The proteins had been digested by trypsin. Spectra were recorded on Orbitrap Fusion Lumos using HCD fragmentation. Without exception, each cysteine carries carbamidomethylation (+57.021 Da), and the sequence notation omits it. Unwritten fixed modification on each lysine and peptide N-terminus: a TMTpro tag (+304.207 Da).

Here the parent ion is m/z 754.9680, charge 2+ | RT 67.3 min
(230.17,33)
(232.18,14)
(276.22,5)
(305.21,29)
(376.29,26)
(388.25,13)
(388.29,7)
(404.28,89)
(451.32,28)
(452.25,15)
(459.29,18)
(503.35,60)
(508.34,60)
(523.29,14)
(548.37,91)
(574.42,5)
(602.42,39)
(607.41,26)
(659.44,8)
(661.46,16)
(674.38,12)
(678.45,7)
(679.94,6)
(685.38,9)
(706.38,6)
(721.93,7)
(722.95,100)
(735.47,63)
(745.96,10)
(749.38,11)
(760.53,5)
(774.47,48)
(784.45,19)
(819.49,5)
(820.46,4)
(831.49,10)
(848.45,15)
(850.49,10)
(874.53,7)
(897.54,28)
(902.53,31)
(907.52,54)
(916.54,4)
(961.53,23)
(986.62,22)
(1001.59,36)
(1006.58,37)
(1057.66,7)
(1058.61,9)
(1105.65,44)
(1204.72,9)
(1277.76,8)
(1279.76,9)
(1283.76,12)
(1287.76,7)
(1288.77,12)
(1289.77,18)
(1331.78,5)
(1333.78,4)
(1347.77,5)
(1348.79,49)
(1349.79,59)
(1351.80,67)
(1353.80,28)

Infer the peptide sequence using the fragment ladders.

Charge 2+ and m/z 754.9680 put the neutral mass of the precursor at 1507.921 Da.

From the C-terminus, the y series, with water plus one proton (19.018) as its origin:
y1 451.32: +432.30 = K(+304.21)
y2 508.34: +57.02 = G
y3 607.41: +99.07 = V
y4 678.45: +71.04 = A
y5 735.47: +57.02 = G
y6 850.49: +115.02 = D
y7 907.52: +57.03 = G
y8 1006.58: +99.06 = V
y9 1105.65: +99.07 = V
MH+ exceeds the last y ion by 403.28, corresponding to V with the terminal +304.21

b ions: N-terminus first, starting mass one proton (1.007):
b1 404.28: +403.27 = V with the terminal +304.21
b2 503.35: +99.07 = V
b3 602.42: +99.07 = V
b4 659.44: +57.02 = G
b5 774.47: +115.03 = D
b6 831.49: +57.02 = G
b7 902.53: +71.04 = A
b8 1001.59: +99.06 = V
b9 1058.61: +57.02 = G
(MH+ - H2O) less the final b ion: 432.31 = K(+304.21)

The assignment is VVVGDGAVGK, and calculation gives its mass as 1507.922 Da.

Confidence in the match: 99%
What each peak is:
- cleaved tag, 305.21
- a1, 376.29
- b1, 404.28
- y1, 451.32
- b2, 503.35
- y2, 508.34
- a3, 574.42
- b3, 602.42
- y3, 607.41
- b4, 659.44
- y4, 678.45
- y5, 735.47
- parent-H2O++, 745.96
- b5, 774.47
- b6, 831.49
- y6, 850.49
- a7, 874.53
- b7, 902.53
- y7, 907.52
- b8, 1001.59
- y8, 1006.58
- b9, 1058.61
- y9, 1105.65